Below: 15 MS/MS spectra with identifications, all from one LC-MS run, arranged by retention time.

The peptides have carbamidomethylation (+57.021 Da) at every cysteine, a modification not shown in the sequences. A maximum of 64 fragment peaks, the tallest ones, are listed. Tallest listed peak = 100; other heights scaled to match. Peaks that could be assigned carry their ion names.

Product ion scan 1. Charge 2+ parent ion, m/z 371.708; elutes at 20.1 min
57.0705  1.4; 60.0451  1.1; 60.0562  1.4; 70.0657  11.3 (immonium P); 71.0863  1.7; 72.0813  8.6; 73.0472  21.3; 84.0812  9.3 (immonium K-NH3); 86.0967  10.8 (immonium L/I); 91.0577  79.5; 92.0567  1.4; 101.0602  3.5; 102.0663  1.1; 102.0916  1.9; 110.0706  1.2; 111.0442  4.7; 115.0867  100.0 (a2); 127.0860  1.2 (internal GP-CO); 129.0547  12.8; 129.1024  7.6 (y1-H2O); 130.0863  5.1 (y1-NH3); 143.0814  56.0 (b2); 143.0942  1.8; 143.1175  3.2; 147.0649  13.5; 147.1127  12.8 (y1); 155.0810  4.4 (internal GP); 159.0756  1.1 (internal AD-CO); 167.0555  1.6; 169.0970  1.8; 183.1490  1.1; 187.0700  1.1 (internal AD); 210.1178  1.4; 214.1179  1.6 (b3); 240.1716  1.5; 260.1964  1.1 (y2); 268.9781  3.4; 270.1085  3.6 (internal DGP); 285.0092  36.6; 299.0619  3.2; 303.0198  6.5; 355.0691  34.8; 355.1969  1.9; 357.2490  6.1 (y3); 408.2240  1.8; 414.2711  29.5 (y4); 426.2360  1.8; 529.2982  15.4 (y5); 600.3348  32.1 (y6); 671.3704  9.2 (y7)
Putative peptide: AAADGPLK
Match confidence: 0.99
Close rivals: nothing close
Share of listed intensity explained: 55%
Neutral mass: 741.401 Da

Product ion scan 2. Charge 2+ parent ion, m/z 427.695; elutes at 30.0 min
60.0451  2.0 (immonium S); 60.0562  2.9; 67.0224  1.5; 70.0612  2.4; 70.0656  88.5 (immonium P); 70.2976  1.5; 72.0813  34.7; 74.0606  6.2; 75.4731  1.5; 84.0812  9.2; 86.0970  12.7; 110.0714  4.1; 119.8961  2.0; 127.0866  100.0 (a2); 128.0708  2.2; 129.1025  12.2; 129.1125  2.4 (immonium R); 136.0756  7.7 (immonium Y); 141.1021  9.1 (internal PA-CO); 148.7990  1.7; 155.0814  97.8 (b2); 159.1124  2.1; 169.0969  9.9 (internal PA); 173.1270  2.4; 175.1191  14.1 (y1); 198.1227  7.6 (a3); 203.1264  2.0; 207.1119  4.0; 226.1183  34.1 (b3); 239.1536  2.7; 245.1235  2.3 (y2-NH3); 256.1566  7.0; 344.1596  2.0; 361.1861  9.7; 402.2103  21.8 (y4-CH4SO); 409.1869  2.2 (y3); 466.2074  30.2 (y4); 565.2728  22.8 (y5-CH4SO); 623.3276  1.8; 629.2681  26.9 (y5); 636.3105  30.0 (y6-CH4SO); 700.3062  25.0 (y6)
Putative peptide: GPAYGM(ox)SR
Match confidence: 0.99
Close rivals: nothing close
Share of listed intensity explained: 81%
Source protein: Transgelin (TAGLN, B5FXC3)
Organism: Taeniopygia guttata
Neutral mass: 853.375 Da

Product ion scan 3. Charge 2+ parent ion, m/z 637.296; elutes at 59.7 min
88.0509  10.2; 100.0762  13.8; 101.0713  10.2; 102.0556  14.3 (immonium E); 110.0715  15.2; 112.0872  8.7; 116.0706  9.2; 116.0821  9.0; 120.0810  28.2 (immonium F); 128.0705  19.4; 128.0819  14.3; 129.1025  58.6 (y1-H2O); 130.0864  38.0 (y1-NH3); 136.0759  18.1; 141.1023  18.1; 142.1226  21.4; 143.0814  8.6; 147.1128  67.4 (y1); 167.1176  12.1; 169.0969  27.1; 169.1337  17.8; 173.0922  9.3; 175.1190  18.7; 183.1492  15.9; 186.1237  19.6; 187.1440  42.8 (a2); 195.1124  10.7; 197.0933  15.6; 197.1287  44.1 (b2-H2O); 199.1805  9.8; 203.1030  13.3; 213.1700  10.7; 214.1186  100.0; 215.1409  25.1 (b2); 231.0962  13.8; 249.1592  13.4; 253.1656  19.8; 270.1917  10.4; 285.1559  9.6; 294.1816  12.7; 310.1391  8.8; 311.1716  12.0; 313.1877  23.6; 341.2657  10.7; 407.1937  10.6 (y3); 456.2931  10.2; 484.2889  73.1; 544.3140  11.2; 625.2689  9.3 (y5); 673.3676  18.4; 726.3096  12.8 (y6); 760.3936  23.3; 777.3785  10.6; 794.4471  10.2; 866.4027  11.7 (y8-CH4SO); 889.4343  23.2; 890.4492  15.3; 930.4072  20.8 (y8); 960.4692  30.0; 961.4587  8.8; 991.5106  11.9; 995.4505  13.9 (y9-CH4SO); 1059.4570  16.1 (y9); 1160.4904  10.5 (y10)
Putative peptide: ITEGFTAM(ox)MEK
Match confidence: 0.95
Close rivals: nothing close
Share of listed intensity explained: 34%
Neutral mass: 1272.577 Da

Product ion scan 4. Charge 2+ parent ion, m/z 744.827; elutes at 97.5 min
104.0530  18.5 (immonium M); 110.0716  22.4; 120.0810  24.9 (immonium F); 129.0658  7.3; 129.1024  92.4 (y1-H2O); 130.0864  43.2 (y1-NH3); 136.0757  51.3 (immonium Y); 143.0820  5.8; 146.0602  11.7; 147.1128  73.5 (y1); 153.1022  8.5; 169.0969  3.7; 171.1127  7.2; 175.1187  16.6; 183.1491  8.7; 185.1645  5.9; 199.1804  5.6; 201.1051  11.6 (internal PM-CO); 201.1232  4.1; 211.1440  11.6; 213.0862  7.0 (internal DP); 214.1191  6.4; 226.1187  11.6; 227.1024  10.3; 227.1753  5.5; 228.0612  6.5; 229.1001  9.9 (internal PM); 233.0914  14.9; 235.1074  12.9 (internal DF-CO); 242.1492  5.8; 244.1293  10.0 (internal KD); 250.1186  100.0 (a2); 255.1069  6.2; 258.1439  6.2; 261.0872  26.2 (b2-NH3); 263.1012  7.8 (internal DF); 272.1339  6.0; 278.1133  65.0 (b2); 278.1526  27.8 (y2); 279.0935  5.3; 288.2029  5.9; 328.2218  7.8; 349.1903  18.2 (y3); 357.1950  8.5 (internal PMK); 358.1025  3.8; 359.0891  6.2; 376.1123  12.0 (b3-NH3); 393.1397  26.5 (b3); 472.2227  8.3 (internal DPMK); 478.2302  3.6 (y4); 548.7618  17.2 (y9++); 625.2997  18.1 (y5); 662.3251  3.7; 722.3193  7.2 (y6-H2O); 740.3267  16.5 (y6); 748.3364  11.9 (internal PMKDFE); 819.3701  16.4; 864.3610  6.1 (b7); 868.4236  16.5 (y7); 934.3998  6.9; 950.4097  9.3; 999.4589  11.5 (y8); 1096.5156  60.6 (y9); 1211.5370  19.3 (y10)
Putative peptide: NYDPMKDFEAMK
Match confidence: 0.99
Close rivals: nothing close
Share of listed intensity explained: 76%
Neutral mass: 1487.639 Da

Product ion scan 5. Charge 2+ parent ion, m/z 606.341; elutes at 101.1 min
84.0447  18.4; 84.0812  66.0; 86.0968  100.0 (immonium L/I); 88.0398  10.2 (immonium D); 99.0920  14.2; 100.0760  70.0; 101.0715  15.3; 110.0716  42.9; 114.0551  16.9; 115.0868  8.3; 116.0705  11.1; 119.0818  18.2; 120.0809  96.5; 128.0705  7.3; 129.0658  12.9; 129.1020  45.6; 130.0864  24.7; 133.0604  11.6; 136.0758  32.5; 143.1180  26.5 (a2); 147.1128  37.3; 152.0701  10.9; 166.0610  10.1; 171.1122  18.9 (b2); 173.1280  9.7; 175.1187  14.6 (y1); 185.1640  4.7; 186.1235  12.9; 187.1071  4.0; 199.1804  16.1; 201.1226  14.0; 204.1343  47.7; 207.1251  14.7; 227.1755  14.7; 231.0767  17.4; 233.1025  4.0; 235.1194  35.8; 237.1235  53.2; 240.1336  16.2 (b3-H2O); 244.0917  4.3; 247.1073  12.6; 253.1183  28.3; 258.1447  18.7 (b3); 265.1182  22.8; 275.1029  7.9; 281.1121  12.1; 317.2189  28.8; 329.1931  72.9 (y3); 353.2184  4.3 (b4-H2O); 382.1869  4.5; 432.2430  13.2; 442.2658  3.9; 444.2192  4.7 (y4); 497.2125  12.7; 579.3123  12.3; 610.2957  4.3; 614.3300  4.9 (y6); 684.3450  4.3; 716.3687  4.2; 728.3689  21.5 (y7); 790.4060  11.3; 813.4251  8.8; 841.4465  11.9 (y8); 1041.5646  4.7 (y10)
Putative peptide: AVSLLNAVDPGR
Match confidence: 0.99
Close rivals: nothing close
Share of listed intensity explained: 25%
Source protein: COMM domain containing 10 (COMMD10, H1A4L1)
Organism: Taeniopygia guttata
Neutral mass: 1210.667 Da

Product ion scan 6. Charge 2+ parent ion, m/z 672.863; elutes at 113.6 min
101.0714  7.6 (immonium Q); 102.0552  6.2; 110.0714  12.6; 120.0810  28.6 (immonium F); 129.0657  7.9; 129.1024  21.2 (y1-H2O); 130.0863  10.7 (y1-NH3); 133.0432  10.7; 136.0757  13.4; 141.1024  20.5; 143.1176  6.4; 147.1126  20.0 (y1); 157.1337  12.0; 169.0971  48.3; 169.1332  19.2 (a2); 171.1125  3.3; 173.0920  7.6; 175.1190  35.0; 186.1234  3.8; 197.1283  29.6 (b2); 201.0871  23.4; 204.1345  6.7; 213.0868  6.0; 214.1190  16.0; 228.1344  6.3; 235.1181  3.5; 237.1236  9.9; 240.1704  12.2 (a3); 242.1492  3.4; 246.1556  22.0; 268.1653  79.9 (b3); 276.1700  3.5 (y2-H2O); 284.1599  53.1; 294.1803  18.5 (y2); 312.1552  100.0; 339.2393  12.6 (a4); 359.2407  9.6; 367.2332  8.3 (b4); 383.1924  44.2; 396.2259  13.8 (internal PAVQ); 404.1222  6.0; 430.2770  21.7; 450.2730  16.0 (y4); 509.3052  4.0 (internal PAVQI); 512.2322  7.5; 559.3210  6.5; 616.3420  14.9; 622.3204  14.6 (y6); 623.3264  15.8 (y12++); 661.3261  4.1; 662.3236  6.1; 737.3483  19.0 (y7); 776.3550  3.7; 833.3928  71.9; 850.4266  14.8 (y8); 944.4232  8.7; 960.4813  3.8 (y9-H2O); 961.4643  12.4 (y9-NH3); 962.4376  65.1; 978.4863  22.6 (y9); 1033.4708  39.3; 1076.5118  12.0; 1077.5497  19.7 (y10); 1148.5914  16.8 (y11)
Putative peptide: VPAVQIDGDGVFK
Match confidence: 0.99
Close rivals: nothing close
Share of listed intensity explained: 37%
Source protein: 14 kDa phosphohistidine phosphatase (PHPT1, B5FXN1)
Organism: Taeniopygia guttata
Neutral mass: 1343.711 Da

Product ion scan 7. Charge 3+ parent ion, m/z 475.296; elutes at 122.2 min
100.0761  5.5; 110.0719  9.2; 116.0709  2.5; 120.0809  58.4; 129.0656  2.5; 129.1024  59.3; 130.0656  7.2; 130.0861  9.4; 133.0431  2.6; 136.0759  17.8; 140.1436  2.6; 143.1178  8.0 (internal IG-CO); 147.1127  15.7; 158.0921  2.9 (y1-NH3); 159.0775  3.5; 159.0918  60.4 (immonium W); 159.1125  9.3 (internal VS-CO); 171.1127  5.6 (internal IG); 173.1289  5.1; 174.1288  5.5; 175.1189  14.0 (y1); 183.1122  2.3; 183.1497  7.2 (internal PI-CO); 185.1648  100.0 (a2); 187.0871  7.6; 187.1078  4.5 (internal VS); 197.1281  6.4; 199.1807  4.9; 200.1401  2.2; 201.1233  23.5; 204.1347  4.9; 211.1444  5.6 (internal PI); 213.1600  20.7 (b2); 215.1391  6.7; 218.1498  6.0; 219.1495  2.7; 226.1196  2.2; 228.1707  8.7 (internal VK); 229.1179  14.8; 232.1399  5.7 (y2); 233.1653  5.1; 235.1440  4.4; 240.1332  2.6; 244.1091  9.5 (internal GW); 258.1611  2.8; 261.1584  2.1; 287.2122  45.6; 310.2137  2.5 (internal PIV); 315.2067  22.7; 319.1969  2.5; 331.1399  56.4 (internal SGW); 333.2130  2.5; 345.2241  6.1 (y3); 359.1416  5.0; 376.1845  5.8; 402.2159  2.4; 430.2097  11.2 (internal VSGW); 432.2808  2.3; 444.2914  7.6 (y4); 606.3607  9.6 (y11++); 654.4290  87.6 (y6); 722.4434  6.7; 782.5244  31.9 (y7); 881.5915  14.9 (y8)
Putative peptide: LVSGWVKPIVIGR
Match confidence: 0.99
Close rivals: nothing close
Share of listed intensity explained: 55%
Source protein: Isocitrate dehydrogenase [NADP] (IDH1, A0A674HPC2)
Organism: Taeniopygia guttata
Neutral mass: 1422.866 Da

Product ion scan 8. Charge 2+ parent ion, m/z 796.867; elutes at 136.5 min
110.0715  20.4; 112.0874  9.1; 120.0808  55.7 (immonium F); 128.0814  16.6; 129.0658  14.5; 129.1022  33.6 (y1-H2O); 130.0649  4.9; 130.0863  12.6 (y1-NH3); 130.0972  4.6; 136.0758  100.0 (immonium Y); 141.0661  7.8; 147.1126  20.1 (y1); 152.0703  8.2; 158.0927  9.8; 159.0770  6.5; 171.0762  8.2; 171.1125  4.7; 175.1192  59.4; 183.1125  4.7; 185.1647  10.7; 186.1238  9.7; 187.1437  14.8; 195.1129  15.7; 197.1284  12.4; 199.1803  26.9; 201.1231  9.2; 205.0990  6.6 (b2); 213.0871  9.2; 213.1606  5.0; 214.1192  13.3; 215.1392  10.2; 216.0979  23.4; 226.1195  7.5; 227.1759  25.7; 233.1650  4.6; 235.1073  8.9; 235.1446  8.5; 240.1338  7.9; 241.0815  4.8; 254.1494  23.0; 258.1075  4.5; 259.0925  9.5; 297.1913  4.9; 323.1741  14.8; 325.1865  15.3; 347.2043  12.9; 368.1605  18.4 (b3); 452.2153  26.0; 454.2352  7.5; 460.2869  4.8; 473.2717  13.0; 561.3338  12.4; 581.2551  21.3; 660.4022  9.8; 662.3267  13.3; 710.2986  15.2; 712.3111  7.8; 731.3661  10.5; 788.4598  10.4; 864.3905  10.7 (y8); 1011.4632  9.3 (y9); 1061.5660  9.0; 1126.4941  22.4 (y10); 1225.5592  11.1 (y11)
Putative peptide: FGYVDFSSAEDLDK
Match confidence: 0.90
Close rivals: nothing close
Share of listed intensity explained: 31%
Source protein: Nucleolin (NCL, H0ZHN1)
Organism: Taeniopygia guttata
Neutral mass: 1591.719 Da

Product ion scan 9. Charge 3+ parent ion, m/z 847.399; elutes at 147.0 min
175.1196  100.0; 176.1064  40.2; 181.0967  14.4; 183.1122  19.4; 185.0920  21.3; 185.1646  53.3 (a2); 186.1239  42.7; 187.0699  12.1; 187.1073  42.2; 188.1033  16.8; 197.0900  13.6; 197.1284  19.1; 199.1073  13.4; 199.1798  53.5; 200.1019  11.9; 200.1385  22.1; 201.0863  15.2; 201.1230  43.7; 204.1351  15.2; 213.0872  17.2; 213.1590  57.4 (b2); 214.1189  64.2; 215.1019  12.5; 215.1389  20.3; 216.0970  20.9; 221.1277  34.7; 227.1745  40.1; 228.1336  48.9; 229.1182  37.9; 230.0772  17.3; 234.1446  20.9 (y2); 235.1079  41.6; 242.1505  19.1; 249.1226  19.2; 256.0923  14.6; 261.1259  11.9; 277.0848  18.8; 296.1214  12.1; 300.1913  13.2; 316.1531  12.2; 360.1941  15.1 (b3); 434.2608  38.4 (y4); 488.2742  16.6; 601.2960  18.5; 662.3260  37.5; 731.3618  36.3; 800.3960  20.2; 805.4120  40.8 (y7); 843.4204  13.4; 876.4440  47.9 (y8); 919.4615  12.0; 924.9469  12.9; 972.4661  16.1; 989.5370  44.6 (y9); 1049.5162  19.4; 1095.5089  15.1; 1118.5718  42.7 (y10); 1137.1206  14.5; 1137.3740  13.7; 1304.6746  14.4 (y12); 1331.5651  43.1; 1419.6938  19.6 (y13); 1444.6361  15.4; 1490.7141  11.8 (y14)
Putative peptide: VLM(ox)EM(ox)GPPYADSVELASFHSISK
Match confidence: 0.90
Close rivals: nothing close
Share of listed intensity explained: 24%
Source protein: Alanine aminotransferase 1 (LOC121469315, A0A674HH13)
Organism: Taeniopygia guttata
Neutral mass: 2539.175 Da

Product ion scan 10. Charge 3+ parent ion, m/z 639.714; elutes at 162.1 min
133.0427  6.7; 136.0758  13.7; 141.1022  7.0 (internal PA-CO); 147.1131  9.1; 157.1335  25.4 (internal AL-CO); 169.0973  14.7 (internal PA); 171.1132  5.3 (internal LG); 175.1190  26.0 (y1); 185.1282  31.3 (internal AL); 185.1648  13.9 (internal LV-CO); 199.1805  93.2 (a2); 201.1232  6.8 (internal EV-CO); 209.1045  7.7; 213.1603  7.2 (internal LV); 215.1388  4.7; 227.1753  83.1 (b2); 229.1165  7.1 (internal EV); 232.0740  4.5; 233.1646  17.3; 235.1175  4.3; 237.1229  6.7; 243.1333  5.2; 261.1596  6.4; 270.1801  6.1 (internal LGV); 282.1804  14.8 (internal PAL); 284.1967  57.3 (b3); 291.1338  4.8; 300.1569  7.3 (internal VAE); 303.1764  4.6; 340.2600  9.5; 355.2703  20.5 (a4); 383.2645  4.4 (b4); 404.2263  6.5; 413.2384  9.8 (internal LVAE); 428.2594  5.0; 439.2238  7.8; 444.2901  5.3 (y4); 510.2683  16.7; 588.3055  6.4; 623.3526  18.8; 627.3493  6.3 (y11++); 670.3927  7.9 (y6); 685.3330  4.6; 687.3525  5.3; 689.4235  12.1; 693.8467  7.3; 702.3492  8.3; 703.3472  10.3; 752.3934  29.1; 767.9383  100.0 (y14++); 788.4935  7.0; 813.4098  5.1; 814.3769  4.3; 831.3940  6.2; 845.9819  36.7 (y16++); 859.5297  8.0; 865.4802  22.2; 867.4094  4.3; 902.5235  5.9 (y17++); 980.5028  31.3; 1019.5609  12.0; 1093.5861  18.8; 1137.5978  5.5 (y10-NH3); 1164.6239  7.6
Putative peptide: ILGVPALVAEQRPEVLGR
Match confidence: 0.90
Close rivals: nothing close
Share of listed intensity explained: 62%
Source protein: Isochorismatase domain containing 2 (ISOC2, A0A674GHN2)
Organism: Taeniopygia guttata
Neutral mass: 1916.120 Da

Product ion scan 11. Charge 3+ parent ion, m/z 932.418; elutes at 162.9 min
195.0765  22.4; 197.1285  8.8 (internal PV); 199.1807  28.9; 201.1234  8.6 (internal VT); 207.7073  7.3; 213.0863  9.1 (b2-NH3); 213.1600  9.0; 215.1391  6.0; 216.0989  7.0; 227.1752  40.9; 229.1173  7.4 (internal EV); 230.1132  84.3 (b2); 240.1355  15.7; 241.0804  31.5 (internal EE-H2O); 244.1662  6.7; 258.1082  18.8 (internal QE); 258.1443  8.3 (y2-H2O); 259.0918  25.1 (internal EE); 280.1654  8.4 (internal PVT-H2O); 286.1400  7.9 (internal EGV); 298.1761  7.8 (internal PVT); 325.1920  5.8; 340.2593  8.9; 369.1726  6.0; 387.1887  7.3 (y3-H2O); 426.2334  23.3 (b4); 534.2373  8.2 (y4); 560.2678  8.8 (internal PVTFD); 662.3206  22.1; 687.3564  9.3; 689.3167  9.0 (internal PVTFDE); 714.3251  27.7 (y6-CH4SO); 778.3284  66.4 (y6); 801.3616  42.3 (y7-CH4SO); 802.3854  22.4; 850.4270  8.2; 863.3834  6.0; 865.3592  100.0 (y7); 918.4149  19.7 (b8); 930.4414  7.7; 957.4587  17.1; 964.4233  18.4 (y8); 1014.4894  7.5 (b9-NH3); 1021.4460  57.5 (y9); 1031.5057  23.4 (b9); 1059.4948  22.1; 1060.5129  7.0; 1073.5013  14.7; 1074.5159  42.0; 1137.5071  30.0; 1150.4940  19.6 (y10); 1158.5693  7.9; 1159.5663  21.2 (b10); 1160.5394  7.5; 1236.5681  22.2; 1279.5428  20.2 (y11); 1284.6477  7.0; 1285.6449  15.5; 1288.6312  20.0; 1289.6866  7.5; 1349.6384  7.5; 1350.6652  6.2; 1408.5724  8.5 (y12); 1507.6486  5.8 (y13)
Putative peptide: TQPVTFDEIQEVEEEGVSPM(ox)EEEK
Match confidence: 0.99
Close rivals: nothing close
Share of listed intensity explained: 60%
Source protein: Chromosome 11 open reading frame 96 (C5H11orf96, H0ZIW0)
Organism: Taeniopygia guttata
Neutral mass: 2794.232 Da

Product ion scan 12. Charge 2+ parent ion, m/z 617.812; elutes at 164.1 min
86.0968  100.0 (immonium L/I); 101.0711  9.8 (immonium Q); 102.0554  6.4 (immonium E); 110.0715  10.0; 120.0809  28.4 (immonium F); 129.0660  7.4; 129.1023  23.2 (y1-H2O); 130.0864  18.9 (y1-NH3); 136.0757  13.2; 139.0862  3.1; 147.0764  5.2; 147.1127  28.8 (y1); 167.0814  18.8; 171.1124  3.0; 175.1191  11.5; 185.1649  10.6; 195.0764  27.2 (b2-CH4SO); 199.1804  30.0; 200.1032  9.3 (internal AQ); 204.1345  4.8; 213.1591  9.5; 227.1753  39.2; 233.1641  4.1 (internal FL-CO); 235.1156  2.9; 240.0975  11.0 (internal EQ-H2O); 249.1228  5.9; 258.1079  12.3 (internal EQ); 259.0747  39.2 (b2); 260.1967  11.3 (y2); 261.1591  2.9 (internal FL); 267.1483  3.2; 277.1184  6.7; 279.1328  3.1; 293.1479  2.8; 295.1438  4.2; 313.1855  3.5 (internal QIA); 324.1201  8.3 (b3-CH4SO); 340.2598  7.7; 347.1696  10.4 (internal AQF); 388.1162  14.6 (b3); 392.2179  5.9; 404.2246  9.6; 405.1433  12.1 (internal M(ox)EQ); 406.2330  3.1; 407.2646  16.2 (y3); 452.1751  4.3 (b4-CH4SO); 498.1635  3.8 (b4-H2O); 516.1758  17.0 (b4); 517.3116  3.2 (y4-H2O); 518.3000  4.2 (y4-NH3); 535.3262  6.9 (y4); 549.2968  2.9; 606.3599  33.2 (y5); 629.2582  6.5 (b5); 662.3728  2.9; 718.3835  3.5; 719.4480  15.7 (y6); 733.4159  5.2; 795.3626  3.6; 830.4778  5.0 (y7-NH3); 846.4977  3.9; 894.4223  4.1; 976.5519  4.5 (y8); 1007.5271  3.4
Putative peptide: (pyro)-QM(ox)EQIAQFLK
Match confidence: 0.99
Close rivals: nothing close
Share of listed intensity explained: 67%
Source protein: Transgelin (TAGLN, B5FXC3)
Organism: Taeniopygia guttata
Neutral mass: 1233.609 Da

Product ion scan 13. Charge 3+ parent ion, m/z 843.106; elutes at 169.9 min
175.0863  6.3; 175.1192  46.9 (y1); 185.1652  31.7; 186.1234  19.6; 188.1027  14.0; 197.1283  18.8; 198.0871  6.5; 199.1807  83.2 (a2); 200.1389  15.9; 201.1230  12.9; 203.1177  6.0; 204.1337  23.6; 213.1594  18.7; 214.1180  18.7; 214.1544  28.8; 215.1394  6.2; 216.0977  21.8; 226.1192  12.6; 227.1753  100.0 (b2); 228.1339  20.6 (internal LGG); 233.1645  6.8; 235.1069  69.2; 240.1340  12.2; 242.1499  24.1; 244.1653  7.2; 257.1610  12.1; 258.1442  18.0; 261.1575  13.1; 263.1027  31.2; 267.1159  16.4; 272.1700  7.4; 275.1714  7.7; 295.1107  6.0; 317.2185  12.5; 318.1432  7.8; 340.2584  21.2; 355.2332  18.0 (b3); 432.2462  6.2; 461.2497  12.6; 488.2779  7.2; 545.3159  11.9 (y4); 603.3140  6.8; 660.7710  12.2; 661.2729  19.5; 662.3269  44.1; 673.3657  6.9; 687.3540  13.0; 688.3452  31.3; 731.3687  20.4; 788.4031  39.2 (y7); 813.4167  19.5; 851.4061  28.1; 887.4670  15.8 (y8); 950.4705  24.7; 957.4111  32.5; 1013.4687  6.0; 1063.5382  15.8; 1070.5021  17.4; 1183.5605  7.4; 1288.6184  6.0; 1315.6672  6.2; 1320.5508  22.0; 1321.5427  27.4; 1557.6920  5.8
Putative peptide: LLQQTWGKLGGAEEEVGADALWR
Match confidence: 0.90
Close rivals: nothing close
Share of listed intensity explained: 26%
Source protein: Hemoglobin alpha, subunit D (HBAD, A0A674HCY7)
Organism: Taeniopygia guttata
Neutral mass: 2526.296 Da

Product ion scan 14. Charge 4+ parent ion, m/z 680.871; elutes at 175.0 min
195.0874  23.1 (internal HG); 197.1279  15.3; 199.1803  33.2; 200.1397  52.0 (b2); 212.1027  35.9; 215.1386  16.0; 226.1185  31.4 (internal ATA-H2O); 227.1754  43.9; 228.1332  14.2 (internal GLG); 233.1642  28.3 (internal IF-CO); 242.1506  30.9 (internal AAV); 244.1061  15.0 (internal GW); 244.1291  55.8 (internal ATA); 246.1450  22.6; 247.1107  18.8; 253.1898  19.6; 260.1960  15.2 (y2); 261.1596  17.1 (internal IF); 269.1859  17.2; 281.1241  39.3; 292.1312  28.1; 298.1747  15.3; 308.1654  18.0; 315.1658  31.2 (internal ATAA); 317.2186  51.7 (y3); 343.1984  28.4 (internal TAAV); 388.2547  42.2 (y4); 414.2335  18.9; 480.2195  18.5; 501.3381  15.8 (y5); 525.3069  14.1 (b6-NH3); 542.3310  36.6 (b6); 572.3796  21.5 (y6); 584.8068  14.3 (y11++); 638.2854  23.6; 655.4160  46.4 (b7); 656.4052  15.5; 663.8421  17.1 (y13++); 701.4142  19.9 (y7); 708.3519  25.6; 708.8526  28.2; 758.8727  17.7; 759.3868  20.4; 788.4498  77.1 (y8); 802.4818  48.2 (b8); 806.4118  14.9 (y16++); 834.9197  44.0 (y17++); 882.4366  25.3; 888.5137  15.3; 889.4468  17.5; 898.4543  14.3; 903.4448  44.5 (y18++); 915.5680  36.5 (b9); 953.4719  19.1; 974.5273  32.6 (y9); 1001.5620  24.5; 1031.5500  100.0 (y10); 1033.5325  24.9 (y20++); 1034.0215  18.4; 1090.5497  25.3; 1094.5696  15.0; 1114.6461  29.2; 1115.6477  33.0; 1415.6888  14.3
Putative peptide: KATAAVIFLHGLGDTGHGWSEALAGIK
Match confidence: 0.99
Close rivals: nothing close
Share of listed intensity explained: 58%
Source protein: Acyl-protein thioesterase 1 (LYPLA1, A0A674HNX0)
Organism: Taeniopygia guttata
Neutral mass: 2719.455 Da

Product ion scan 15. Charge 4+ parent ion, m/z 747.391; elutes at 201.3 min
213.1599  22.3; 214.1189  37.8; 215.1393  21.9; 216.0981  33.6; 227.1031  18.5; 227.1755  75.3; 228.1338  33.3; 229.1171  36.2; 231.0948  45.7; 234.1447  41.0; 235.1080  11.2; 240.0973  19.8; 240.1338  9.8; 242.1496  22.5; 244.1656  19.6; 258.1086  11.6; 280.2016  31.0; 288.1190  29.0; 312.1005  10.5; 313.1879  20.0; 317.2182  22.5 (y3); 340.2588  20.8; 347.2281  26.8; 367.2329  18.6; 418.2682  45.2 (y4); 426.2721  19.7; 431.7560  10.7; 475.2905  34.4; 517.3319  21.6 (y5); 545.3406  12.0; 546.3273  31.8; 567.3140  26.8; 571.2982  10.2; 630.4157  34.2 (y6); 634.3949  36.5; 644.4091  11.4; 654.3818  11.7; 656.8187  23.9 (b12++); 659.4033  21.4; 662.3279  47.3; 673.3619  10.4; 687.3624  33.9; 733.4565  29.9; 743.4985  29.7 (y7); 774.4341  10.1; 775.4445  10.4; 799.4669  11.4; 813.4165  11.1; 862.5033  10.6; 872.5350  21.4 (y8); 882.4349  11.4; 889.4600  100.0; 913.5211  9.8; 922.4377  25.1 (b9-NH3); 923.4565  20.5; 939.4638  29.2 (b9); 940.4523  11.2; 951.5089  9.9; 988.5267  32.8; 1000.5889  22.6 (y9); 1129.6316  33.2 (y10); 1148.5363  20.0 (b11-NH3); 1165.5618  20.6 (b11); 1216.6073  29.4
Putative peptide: QFAAIHAEAPEFVEMSVEQEILVTGIK
Match confidence: 0.90
Close rivals: nothing close
Share of listed intensity explained: 22%
Source protein: ATP synthase subunit beta (ATP5F1B, H0ZZA0)
Organism: Taeniopygia guttata
Neutral mass: 2985.535 Da

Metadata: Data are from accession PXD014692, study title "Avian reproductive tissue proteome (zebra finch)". The origin of the sample is Taeniopygia guttata. Sample details: run type: fraction series; extract: RIPA buffer protein extract, SDS-PAGE in-gel tryptic digest. Peptides were produced with trypsin as the protease. Fragmentation was carried out by HCD, with Q Exactive as the instrument.